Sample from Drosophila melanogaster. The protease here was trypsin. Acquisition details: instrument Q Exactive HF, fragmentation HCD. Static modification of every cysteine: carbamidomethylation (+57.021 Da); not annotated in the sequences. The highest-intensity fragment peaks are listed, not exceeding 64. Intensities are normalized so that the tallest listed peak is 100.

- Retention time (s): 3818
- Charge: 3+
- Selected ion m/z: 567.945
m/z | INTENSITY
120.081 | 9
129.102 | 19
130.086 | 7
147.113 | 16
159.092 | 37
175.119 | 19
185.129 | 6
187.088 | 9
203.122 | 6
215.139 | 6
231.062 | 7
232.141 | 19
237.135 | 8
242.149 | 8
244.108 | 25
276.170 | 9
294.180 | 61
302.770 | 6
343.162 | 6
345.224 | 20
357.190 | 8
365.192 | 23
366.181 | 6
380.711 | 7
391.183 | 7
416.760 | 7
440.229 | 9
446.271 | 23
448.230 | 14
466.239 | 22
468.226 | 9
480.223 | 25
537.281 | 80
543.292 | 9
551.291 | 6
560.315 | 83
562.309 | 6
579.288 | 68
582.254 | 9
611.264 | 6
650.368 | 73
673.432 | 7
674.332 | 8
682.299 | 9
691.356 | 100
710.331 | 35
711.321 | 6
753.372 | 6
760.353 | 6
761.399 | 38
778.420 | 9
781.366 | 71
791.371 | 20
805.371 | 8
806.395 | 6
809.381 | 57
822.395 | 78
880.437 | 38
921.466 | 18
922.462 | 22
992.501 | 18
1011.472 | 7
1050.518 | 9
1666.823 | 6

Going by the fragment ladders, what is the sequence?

The 3+ precursor ion, m/z 567.945, has neutral mass 1700.813 Da.

From a start of water plus a proton (19.018), the y ions read from the C-terminal end:
y1 175.119: +156.101 = R
y2 232.141: +57.022 = G
y3 345.224: +113.083 = L/I
y4 446.271: +101.047 = T
y5 560.315: +114.044 = N
y6 691.356: +131.041 = M
y7 822.395: +131.039 = M
y8 921.466: +99.071 = V
y9 992.501: +71.035 = A
From: last y ion; to: whole peptide (MH+); difference: 709.32 = an open gap

b ladder (N-terminus first), start = proton (1.007):
b2 237.135: +236.128 = a gap that could be H + V
b3 366.181: +129.046 = E
b4 480.223: +114.042 = N
b5 579.288: +99.065 = V
b6 710.331: +131.043 = M
b7 781.366: +71.035 = A
b8 880.437: +99.071 = V
b9 1011.472: +131.035 = M

That gives (236.128 Da)ENVMAVMMNTLGR; these steps do not settle the rest. L is written for L/I.

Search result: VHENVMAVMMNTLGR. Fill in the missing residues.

VH weighs 236.127, for the gap of 236.128.
The whole peptide comes to 1700.816 Da, against 1700.813 measured.

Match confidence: 99%
What each peak is:
mz,ion
175.119,y1
232.141,y2
345.224,y3
446.271,y4
560.315,y5
691.356,y6
822.395,y7
921.466,y8
992.501,y9
237.135,b2
366.181,b3
480.223,b4
579.288,b5
710.331,b6
781.366,b7
391.183,b7(2+)
880.437,b8
1011.472,b9
543.292,y5-NH3
674.332,y6-NH3
805.371,y7-NH3
551.291,a5
753.372,a7
215.139,int. TL
343.162,int. ENV